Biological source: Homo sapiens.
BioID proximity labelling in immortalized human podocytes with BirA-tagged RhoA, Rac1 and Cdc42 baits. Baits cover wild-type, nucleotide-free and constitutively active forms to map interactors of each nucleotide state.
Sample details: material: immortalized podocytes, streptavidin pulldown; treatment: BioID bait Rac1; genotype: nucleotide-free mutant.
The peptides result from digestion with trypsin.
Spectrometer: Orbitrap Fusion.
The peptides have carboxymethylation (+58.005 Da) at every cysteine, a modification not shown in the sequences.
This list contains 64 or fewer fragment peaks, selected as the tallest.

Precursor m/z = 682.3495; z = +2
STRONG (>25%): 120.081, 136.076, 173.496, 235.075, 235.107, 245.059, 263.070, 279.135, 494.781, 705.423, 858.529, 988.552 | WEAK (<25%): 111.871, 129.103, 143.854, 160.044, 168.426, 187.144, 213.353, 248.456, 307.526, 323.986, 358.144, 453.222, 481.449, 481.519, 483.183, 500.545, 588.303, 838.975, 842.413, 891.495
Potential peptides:
#1 CTLPWGTLSSLK [90%]
Monoisotopic mass: 1362.6853 Da
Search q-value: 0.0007
From protein: Lysine-specific demethylase RSBN1L (RSBN1L, Q6PCB5)
Neutral mass: 1362.684 Da
Annotated peaks:
y1-H2O: 129.103
a2: 235.075
b2-H2O: 245.059
b2: 263.070
b3-H2O: 358.144
y9²⁺: 494.781
y7: 705.423
y8: 891.495
y9: 988.552